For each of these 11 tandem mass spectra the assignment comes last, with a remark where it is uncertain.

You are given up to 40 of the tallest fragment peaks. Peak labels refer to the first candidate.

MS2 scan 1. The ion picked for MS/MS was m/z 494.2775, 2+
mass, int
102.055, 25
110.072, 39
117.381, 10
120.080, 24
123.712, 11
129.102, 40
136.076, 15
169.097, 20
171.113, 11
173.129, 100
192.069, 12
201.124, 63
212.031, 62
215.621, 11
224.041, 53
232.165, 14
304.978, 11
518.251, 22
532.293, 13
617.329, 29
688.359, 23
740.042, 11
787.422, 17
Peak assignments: no ion series assigned
Best hit: no reliable match
Observed mass: 986.540 Da

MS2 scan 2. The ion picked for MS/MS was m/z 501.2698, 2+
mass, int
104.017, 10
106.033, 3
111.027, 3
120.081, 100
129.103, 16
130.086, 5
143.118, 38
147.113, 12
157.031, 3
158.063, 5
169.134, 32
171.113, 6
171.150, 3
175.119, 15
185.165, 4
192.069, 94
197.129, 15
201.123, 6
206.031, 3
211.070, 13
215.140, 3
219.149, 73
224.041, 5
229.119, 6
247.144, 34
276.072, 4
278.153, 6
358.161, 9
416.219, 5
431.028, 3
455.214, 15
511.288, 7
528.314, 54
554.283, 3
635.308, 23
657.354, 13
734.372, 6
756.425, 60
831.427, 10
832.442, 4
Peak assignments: 129.103 [y1-H2O]; 130.086 [y1-NH3]; 143.118 [a2]; 147.113 [y1]; 171.113 [b2]; 278.153 [y2]; 416.219 [y7++]; 635.308 [y5]; 734.372 [y6]; 831.427 [y7]
Best hit: GLPVE(+14.02)DVMK
Reliability: tentative
Could also be: GLPVED(+14.02)VMK, doubtful
Observed mass: 1000.525 Da

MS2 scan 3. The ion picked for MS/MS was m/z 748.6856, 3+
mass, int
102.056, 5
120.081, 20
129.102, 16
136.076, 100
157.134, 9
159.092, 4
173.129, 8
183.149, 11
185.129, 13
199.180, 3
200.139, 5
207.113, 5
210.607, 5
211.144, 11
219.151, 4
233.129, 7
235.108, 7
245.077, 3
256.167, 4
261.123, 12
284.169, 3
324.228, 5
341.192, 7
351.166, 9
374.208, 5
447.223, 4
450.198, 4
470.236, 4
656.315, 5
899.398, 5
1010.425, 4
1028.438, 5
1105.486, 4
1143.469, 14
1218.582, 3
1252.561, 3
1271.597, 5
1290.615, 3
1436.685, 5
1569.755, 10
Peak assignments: no ion series assigned
Best hit: unidentified
Observed mass: 2243.035 Da

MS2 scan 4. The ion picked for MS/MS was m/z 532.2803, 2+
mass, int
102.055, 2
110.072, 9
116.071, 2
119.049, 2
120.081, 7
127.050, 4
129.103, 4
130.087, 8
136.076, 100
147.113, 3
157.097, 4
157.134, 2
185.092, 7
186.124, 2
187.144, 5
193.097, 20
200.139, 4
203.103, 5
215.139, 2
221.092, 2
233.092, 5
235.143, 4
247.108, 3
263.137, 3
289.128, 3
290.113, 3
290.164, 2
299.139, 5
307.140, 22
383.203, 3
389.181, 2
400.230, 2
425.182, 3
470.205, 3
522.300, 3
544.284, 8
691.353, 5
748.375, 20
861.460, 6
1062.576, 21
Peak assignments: 120.081 [imm(F)]; 185.092 [b2-H2O]; 203.103 [b2]; 383.203 [y3-NH3]; 400.230 [y3]; 544.284 [y5]; 691.353 [y6]; 748.375 [y7]; 861.460 [y8]
Best hit: TTIGFGSPNR(+14.02)
Reliability: fairly confident
Elemental formula: C46H74N14O15
Cleavages seen: 5 of 9
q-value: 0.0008
Observed mass: 1062.546 Da

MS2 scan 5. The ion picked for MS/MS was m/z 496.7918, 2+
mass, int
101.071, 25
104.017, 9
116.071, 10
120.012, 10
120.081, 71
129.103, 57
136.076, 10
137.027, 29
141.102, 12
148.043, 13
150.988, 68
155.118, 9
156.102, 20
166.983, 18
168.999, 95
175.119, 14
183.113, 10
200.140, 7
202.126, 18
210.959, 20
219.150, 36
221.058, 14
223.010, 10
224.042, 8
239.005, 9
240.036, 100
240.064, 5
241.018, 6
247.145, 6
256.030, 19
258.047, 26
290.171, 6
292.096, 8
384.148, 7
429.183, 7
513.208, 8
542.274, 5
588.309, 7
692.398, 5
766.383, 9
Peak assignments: 120.081 [imm(F)]; 129.103 [y1-H2O]; 183.113 [b2-NH3]; 200.140 [b2]; 290.171 [y2]; 692.398 [y6]
Best hit: KATAFAIE(+14.02)K
Reliability: tentative
Observed mass: 991.569 Da

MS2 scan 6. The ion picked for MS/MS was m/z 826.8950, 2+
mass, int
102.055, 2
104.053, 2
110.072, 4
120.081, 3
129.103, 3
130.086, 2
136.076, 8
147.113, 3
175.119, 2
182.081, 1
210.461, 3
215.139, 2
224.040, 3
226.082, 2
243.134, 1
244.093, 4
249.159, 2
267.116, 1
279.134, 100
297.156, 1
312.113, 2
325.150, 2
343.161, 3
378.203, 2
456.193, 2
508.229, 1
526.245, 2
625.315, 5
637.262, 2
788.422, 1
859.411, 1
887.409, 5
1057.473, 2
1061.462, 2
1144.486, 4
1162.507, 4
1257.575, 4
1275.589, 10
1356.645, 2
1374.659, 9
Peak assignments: 102.055 [a1]; 104.053 [imm(M)]; 110.072 [imm(H)]; 136.076 [imm(Y)]; 182.081 [y1]; 215.139 [internal TL]; 226.082 [b2-H2O]; 244.093 [b2]; 279.134 [y2]; 312.113 [internal HC[+71.0371]]; 325.150 [b3-H2O]; 343.161 [b3]; 378.203 [y3]; 456.193 [b4-H2O]; 526.245 [internal IHC[+71.0371]T]; 637.262 [b5]; 859.411 [a7]; 887.409 [b7]; 1061.462 [b8]; 1144.486 [b9-H2O]; 1162.507 [b9]; 1257.575 [b10-H2O]; 1275.589 [b10]; 1356.645 [b11-H2O]; 1374.659 [b11]
Best hit: ENVMYIHC[+71.0371]TLVPY
Reliability: fairly confident
Observed mass: 1651.775 Da

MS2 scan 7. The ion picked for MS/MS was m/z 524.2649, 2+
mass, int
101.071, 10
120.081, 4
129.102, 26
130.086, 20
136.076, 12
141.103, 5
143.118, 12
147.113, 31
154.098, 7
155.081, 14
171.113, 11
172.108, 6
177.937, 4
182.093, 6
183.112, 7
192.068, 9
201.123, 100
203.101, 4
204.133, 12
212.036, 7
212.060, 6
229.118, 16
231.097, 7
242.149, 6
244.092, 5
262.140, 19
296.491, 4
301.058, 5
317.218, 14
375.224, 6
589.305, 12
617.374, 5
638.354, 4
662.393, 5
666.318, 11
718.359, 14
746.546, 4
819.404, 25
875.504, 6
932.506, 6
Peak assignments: 129.102 [y1-H2O]; 130.086 [y1-NH3]; 143.118 [internal LG-CO]; 147.113 [y1]; 171.113 [internal LG]; 201.123 [a2]; 203.101 [internal TE-CO]; 204.133 [y2]; 229.118 [b2]; 231.097 [internal TE]; 317.218 [y3]; 718.359 [y6]; 819.404 [y7]; 932.506 [y8]
Best hit: DLTEEE(+14.02)LGK
Reliability: doubtful
Could also be: DLTE(+14.02)EELGK, doubtful; DLTEE(+14.02)ELGK, doubtful
Observed mass: 1046.515 Da

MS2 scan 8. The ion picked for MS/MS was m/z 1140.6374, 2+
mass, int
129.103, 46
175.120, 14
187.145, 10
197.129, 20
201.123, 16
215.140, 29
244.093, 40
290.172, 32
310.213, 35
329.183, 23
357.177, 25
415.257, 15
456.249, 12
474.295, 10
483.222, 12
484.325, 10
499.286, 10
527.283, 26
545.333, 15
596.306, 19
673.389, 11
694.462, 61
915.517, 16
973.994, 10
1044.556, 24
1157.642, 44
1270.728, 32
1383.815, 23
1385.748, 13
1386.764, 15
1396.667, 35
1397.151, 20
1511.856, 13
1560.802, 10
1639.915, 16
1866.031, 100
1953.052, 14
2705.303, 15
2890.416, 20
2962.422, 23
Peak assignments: 187.145 [a2]; 197.129 [b2-H2O]; 201.123 [internal LS]; 215.140 [b2]; 290.172 [y2]; 310.213 [b3-H2O]; 415.257 [b4]; 474.295 [y4]; 483.222 [internal PEGAQ]; 545.333 [y5]; 596.306 [internal PEGAQL]; 673.389 [y6]; 915.517 [y8]; 1044.556 [y9]; 1157.642 [y10]; 1270.728 [y11]; 1383.815 [y12]; 1511.856 [y13]; 1639.915 [y15]; 1866.031 [y17]; 1953.052 [y18]
Best hit: ITLSPEGAQLLLEEIQAALKE(+14.02)
Reliability: fairly confident
Elemental formula: C102H174N24O34
Cleavages seen: 14 of 20
Observed mass: 2279.260 Da

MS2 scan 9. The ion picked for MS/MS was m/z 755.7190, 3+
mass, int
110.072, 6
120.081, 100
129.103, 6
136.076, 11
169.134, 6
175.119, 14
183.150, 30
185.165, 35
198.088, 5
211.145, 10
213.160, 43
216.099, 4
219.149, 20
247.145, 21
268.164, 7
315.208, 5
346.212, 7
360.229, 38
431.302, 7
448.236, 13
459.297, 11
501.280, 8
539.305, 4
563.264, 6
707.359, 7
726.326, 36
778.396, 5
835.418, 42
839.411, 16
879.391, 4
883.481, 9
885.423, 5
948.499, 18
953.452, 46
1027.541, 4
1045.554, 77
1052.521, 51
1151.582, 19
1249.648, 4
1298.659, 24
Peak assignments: 120.081 [imm(F)]; 129.103 [y1-H2O]; 198.088 [b3-H2O]; 216.099 [b3]; 268.164 [internal PLG]; 707.359 [y6]; 778.396 [y7]; 835.418 [y8]; 885.423 [b9-H2O]; 948.499 [y9]; 1027.541 [y10-H2O]; 1045.554 [y10]; 1249.648 [y12]
Best hit: GTGVDVC[+71.0371]TVIGFPLGANTTE[+14.0157]TK
Reliability: doubtful
Observed mass: 2264.135 Da

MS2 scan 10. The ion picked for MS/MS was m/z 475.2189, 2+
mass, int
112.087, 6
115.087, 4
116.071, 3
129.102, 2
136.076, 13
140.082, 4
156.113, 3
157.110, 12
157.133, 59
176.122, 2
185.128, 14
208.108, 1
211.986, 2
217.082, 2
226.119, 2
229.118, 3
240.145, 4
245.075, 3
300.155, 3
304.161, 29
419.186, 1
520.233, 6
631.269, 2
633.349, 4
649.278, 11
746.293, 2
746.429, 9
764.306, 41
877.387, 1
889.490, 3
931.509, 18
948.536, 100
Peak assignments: 112.087 [imm(R-NH3)]; 157.110 [y1-H2O]; 157.133 [a2]; 185.128 [b2]; 217.082 [internal TD]; 229.118 [internal LD]; 245.075 [internal DE]; 300.155 [b3]; 304.161 [y2]; 419.186 [y3]; 520.233 [y4]; 631.269 [y5-H2O]; 649.278 [y5]; 746.293 [y6-H2O]; 764.306 [y6]; 877.387 [y7]
Best hit: ALDETDER via the M+1 peak
Reliability: confident
Elemental formula: C37H61N11O18
Cleavages seen: 6 of 7
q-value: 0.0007
Observed mass: 948.423 Da (M+1 peak)

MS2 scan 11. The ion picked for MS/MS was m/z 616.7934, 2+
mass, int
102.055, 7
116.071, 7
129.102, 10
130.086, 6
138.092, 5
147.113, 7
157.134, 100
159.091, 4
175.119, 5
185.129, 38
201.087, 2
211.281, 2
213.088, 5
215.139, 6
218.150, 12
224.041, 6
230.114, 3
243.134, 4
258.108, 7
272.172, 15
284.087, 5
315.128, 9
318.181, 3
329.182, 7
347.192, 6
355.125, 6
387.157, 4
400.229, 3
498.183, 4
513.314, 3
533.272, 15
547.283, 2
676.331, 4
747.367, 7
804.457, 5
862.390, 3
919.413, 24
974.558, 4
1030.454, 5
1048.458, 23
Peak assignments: 102.055 [imm(E)]; 129.102 [y1-H2O]; 130.086 [y1-NH3]; 147.113 [y1]; 157.134 [a2]; 159.091 [imm(W)]; 185.129 [b2]; 201.087 [internal EA]; 215.139 [internal LE-CO]; 218.150 [y2]; 243.134 [internal LE]; 329.182 [y3-H2O]; 347.192 [y3]; 533.272 [y4]; 676.331 [y5]; 747.367 [y6]; 862.390 [y7]; 919.413 [y8]; 1030.454 [y9-H2O]; 1048.458 [y9]
Best hit: ALEGDAE(+14.02)WEAK
Reliability: fairly confident
Elemental formula: C54H81N13O20
Cleavages seen: 9 of 10
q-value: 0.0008
Observed mass: 1231.572 Da

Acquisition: The sample derives from Bacillus subtilis subsp. subtilis str. 168. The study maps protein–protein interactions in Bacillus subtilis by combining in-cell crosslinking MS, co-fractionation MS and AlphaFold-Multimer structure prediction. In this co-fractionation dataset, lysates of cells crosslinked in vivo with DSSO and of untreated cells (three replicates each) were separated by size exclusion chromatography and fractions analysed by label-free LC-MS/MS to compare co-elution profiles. Proteins were proteolysed with trypsin. MS used: Q Exactive.